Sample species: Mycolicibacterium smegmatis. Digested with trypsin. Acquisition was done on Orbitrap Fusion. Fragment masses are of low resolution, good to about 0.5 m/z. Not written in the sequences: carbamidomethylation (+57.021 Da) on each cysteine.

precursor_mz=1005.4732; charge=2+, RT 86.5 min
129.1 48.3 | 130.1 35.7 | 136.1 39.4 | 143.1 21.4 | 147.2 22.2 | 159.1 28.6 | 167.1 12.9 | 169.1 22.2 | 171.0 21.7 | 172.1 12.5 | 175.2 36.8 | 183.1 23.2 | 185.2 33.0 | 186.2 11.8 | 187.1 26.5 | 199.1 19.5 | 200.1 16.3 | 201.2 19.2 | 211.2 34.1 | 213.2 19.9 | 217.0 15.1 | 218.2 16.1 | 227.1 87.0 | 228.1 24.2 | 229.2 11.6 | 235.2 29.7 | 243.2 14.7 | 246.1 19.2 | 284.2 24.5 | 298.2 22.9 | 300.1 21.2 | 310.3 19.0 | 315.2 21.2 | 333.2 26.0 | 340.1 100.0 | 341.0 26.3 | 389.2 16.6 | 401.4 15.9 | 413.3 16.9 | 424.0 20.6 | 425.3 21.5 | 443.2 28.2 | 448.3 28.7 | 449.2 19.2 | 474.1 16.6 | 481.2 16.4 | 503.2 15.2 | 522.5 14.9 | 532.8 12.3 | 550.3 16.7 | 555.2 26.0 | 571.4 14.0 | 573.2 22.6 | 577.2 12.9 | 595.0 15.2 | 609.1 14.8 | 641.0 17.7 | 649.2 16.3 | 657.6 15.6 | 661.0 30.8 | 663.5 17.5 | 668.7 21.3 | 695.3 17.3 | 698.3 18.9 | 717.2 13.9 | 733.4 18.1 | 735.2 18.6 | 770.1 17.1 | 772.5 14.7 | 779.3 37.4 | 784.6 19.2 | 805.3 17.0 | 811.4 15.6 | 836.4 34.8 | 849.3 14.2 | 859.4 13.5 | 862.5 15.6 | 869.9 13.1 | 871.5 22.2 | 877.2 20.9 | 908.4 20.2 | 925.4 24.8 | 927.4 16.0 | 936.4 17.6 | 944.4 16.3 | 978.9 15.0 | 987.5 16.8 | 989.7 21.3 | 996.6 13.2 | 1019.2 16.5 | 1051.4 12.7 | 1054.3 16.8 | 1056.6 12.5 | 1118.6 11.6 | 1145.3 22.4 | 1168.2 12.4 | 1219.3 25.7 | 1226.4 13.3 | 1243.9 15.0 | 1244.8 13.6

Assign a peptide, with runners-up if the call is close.
IPEIPEWHSGEWTDWK
Reliability: 0.99

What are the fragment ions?
mz,ion
129.1,y(1)-H2O
147.2,y(1)
159.1,imm. W
183.1,a(2)
211.2,b(2)
315.2,y(2)-H2O
333.2,y(2)
340.1,b(3)
425.3,a(4)
448.3,y(3)
550.3,b(5)
735.2,y(5)
779.3,y(12)^2
996.6,p-H2O^2

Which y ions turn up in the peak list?
y1, y2, y3, y5 and y12.

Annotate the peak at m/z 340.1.
The ion at m/z 340.1 is b(3), corresponding to the first 3 residues (IPE), charge 1+.

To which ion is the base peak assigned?
At m/z 340.1 the ion is b(3), which denotes the first 3 residues (IPE), charge 1+.